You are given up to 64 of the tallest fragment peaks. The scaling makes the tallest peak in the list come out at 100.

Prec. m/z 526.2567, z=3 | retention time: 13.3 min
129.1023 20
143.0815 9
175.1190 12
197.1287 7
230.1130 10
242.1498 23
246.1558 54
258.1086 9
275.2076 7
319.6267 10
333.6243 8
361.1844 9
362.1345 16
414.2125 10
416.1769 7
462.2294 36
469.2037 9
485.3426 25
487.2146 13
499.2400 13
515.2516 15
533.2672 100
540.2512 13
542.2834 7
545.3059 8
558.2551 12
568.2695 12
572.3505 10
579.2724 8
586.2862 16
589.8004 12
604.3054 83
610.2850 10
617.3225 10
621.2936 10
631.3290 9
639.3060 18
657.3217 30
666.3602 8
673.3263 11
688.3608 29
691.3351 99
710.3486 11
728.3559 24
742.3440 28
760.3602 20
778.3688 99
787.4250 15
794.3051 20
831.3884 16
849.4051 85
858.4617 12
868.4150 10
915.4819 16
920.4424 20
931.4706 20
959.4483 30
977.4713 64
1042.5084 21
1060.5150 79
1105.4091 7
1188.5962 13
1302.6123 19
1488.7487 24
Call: AAVADATGAASSAATDAR (very strong, 99%)
Modified residues: none
Molecular formula: C62H105N21O27
Theoretical neutral mass: 1575.7489 Da
Bond coverage: 13 of 17
Protein: Uncharacterized protein (CHLRE_06g263250v5, A0A2K3DMT2)
Marked peaks: 175.1190 = y1, 246.1558 = y2, 361.1844 = y3, 462.2294 = y4, 533.2672 = y5, 604.3054 = y6, 691.3351 = y7, 778.3688 = y8, 849.4051 = y9, 920.4424 = y10, 977.4713 = y11, 143.0815 = b2, 242.1498 = b3, 657.3217 = b8, 728.3559 = b9, 515.2516 = y5-H2O, 673.3263 = y7-H2O, 760.3602 = y8-H2O, 831.3884 = y9-H2O, 959.4483 = y11-H2O, 639.3060 = b8-H2O, 710.3486 = b9-H2O, 868.4150 = b11-H2O, 230.1130 = int. ATG, 258.1086 = int. ADA

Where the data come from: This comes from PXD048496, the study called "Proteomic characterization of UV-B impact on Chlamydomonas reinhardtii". Sample species: Chlamydomonas reinhardtii. Conditions of this sample: material: cells, membrane-enriched pellet; treatment: control (UV-B blocked); time: 16 h; medium: High Salt Medium. Proteins were subjected to digestion with trypsin. For these measurements the instrument was Q Exactive HF.